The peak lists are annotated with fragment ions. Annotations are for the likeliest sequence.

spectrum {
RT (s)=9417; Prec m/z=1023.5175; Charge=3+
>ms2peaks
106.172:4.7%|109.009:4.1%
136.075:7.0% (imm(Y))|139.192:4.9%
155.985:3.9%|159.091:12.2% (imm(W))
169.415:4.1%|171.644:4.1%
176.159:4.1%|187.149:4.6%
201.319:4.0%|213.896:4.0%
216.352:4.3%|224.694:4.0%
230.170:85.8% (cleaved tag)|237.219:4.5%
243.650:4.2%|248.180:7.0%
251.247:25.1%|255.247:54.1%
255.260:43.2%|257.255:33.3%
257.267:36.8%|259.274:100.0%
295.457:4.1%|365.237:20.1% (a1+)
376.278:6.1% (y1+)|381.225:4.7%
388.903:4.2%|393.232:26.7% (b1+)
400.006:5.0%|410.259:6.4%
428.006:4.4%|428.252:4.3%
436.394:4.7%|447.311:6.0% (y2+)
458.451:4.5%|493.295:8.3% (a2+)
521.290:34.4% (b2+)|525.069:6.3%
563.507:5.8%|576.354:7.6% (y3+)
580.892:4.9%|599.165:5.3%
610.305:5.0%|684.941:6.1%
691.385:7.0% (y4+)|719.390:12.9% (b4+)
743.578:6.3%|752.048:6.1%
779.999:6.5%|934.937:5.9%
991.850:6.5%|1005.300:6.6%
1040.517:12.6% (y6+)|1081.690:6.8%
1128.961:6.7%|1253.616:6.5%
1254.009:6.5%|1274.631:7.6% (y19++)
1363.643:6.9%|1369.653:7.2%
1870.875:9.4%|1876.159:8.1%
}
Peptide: (+229.16)-YQPTWESLESRPLPDWYDEAK(+229.16) (90%)
PTMs: a TMT 6/10/11-plex tag on the N-terminus and a TMT 6/10/11-plex tag on K21
Elemental formula: C136[13C]8H208N30[15N]2O42
Theoretical neutral mass: 3067.5333 Da
Protein match: alpha-L-fucosidase (MGAL_10B077546, A0A8B6C5K4)
Species: Mytilus galloprovincialis
Order not fixed by the main ion series: P3-T4, W5-D15, W16-Y17

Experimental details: Sample from Mytilus galloprovincialis. Experimental condition: material: oocytes; multiplexed conditions: seawater control, DMSO 1.5 M, ethylene glycol 1.5 M, each cryoprotectant with flash freezing or monitored slow freezing; fraction: 5. Digestion protease: trypsin. The mass spectrometer used for acquisition was LTQ Orbitrap Elite.